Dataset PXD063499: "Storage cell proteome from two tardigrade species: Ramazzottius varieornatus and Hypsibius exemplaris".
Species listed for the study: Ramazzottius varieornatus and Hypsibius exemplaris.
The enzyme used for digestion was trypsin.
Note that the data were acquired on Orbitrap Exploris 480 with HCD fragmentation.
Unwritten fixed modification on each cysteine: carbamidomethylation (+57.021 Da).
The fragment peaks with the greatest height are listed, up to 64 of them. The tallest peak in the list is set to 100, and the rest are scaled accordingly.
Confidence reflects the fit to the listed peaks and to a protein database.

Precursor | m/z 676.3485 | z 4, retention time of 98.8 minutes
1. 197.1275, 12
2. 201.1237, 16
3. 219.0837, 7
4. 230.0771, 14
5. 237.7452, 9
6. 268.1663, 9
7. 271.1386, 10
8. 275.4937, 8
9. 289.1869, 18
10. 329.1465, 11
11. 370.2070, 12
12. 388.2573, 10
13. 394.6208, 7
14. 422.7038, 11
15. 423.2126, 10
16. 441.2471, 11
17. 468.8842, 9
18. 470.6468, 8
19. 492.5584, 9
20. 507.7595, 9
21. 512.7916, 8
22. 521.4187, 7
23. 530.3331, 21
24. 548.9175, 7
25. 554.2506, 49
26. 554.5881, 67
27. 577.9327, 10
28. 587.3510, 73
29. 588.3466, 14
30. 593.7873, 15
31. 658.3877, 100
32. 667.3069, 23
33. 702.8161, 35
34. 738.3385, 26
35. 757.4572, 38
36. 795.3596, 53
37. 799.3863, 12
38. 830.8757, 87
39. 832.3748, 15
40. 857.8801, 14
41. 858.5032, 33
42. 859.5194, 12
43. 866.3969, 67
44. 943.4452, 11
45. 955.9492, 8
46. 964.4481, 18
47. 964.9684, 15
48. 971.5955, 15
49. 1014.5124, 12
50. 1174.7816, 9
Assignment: DNVVHAAHVAGDM[Oxidation]AANAALTVAGAAVAAK
Reliability: firm
PTMs: oxidation on M13 | Elemental formula: C114H188N36O38S | Precursor error: +1.6 ppm | Explained intensity: 82% | Bonds covered: 18 of 28 | Protein match: LEA5 (RvY_18026-1, A0A1D1W653) | Protein positions: 325-353 | Observed mass: 2701.365 Da | Residues whose order the peaks leave open: D1-N2, V4-H8, V9-A10, G11-D12, A27-K29
Labelled peaks: y_3 289.1869, y_4 388.2573, y_6 530.3331, y_7 587.3510, y_8 658.3877, y_9 757.4572, y_10 858.5032, y_11 971.5955, b_2 230.0771, b_3 329.1465, b_8++ 422.7038, b_10 1014.5124, b_10++ 507.7595, b_12++ 593.7873, b_13++ 667.3069, b_14++ 702.8161, b_14+++ 468.8842, b_15++ 738.3385, b_15+++ 492.5584, b_16++ 795.3596, b_17++ 830.8757, b_17+++ 554.2506, b_18++ 866.3969, b_18+++ 577.9327, y_2-NH3 201.1237, b_18-NH3++ 857.8801, b_20-H2O++ 964.4481, internal-AGAA 271.1386, internal-NAAL 370.2070, b_17+++ 13C 554.5881